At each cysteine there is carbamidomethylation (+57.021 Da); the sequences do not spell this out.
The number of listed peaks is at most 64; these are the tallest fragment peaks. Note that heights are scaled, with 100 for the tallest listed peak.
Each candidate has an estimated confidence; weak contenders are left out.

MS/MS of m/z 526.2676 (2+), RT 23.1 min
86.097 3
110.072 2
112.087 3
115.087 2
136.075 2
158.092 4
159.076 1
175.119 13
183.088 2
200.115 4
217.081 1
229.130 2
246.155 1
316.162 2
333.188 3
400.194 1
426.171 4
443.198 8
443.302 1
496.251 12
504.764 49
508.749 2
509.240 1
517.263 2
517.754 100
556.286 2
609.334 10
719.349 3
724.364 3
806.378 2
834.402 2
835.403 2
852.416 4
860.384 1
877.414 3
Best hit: (carb)-RQDLYSAR
ID confidence: 99%
Monoisotopic mass: 1050.5207 Da | Mass error: -0.0 ppm | Cleavages seen: 7 of 7 | Observed mass: 1050.521 Da
Labelled peaks: y1 = 175.119; y2 = 246.155; y3 = 333.188; y4 = 496.251; y5 = 609.334; y6 = 724.364; y7 = 852.416; b1 = 200.115; b3 = 443.198; b4 = 556.286; b5 = 719.349; b6 = 806.378; b7 = 877.414; y1-NH3 = 158.092; y2-NH3 = 229.130; y3-NH3 = 316.162; y7-H2O = 834.402; y7-NH3 = 835.403; b3-NH3 = 426.171; b7-NH3 = 860.384; precursor-H2O^2 = 517.263; precursor-NH3^2 = 517.754; int(SA) = 159.076; immonium L/I = 86.097; immonium R-NH3 = 112.087; immonium Y = 136.075

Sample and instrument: Sampled organism(s): Homo sapiens. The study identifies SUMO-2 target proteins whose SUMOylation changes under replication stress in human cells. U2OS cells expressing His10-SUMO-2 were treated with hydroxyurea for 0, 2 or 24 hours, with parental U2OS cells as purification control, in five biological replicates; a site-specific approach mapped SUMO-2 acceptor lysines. Sample details: strain: U2OS; treatment: untreated; time: 0 h; extract: His10-SUMO-2 conjugate purification (denaturing). The peptides come from proteins digested with trypsin. Fragmentation by HCD.